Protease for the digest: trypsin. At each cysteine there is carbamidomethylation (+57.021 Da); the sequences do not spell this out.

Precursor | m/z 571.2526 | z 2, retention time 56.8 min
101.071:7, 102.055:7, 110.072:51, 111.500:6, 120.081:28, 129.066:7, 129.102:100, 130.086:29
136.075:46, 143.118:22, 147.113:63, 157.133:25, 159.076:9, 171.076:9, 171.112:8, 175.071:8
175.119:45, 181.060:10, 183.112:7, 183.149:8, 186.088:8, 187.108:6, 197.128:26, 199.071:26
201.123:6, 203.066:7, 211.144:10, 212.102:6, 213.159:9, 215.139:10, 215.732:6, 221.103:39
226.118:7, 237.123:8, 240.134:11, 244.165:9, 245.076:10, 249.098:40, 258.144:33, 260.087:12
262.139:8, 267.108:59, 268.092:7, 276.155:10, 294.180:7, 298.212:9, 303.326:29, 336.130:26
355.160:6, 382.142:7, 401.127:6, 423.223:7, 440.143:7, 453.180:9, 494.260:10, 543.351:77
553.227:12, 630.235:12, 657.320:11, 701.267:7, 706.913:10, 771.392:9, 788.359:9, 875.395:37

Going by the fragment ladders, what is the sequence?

The precursor's neutral mass is 1140.491 Da, given m/z 571.2526 and charge 2+.

y series (read from the C-terminus; start 19.018, water plus a proton):
y1 147.113: +128.095 = K
y2 276.155: +129.042 = E
y3 423.223: +147.068 = F
y4 494.260: +71.037 = A
y5 657.320: +163.060 = Y
y6 788.359: +131.039 = M
y7 875.395: +87.036 = S
What remains between the final y ion and the whole peptide (MH+)? 266.10 = possibly E + H (order not shown)

From these steps alone: <gap 266.10>SMYAFEK.

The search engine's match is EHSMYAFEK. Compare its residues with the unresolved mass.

EH weighs 266.102, for the gap of 266.10.
The peptide's calculated mass is 1140.491 Da.

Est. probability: 0.99
Peaks accounted for: 102.055 (a1); 110.072 (imm. H); 120.081 (imm. F); 129.102 (y1-H2O); 130.086 (y1-NH3); 136.075 (imm. Y); 147.113 (y1); 249.098 (b2-H2O); 258.144 (y2-H2O); 267.108 (b2); 276.155 (y2); 336.130 (b3-H2O); 382.142 (internal SMY); 423.223 (y3); 453.180 (internal SMYA); 494.260 (y4); 630.235 (b5-H2O); 657.320 (y5); 701.267 (b6-H2O); 788.359 (y6); 875.395 (y7)